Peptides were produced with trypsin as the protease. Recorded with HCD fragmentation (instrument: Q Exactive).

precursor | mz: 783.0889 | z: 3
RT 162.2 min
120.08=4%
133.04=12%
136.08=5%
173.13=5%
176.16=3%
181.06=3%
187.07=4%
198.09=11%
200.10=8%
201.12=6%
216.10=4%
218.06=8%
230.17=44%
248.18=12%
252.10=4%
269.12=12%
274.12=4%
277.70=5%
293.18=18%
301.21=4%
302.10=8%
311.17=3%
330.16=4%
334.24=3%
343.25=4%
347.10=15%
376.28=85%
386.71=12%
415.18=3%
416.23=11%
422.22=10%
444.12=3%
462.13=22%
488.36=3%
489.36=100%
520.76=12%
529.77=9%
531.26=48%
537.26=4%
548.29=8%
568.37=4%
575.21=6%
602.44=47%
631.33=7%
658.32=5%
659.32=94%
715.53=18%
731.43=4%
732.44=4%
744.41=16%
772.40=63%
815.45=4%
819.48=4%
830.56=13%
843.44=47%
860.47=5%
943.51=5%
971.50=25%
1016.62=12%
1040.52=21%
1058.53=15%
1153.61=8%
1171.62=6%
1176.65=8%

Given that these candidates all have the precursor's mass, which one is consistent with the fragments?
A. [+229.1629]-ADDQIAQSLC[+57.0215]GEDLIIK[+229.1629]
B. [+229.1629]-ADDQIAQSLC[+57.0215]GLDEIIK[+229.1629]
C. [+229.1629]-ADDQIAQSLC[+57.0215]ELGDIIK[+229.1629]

A
How many b and y ions does each candidate match? 16 for A, 14 for B and 14 for C.

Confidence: 99%
Matched peaks:
- immonium C(cam), 133.04
- internal-SL-CO, 173.13
- internal-GE, 187.07
- internal-QS-H2O, 198.09
- internal-AQ, 200.10
- internal-SL, 201.12
- internal-QS, 216.10
- internal-C[+57.0215]G, 218.06
- whole tag, 230.17
- internal-LC[+57.0215], 274.12
- b(1), 301.21
- internal-GED, 302.10
- internal-C[+57.0215]GE, 347.10
- y(1), 376.28
- internal-GEDL, 415.18
- b(2), 416.23
- internal-C[+57.0215]GED, 462.13
- y(2), 489.36
- b(3), 531.26
- y(3), 602.44
- a(4), 631.33
- b(4), 659.32
- y(4), 715.53
- y(11)-NH3²⁺, 744.41
- b(5), 772.40
- a(6), 815.45
- y(5), 830.56
- b(6), 843.44
- a(7), 943.51
- b(7), 971.50
- y(7), 1016.62
- b(8)-H2O, 1040.52
- b(8), 1058.53
- b(9)-H2O, 1153.61
- b(9), 1171.62
- y(8), 1176.65